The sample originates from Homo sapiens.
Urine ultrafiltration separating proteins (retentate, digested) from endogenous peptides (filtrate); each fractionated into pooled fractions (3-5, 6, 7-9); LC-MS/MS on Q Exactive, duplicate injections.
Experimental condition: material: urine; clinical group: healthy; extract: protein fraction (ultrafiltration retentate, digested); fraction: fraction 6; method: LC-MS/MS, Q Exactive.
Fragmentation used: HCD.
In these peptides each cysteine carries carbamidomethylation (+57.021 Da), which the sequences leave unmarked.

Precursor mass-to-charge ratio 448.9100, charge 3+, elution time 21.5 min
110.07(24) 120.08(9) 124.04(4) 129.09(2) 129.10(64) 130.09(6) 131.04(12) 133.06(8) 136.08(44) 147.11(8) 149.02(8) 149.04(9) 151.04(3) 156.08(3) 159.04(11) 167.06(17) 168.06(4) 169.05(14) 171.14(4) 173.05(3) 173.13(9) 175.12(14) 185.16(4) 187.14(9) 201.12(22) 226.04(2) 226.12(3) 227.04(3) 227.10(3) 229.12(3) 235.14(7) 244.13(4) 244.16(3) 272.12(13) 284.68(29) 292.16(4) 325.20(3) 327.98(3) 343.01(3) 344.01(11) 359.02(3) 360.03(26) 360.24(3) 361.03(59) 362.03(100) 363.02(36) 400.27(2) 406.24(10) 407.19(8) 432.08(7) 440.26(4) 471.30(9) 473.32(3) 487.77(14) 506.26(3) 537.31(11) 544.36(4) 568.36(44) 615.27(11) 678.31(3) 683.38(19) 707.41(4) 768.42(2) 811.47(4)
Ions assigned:
- 129.10: y1-H2O
- 130.09: y1-NH3
- 131.04: a1
- 136.08: imm(Y)
- 147.11: y1
- 159.04: b1
- 244.13: a2
- 244.16: y2
- 272.12: b2
- 284.68: y5++
- 325.20: int(PAR)
- 400.27: y3
- 406.24: y7++
- 407.19: int(YKD)
- 471.30: y4
- 487.77: y8++
- 506.26: int(VYKD)
- 537.31: y9++
- 568.36: y5
- 683.38: y6
- 811.47: y7
Proposed sequence: (carb)-DLVYKDPARPK
Confidence in the match: good, 90%
Calculated monoisotopic mass: 1343.7197 Da; Species: Homo sapiens; Measured neutral mass: 1343.708 Da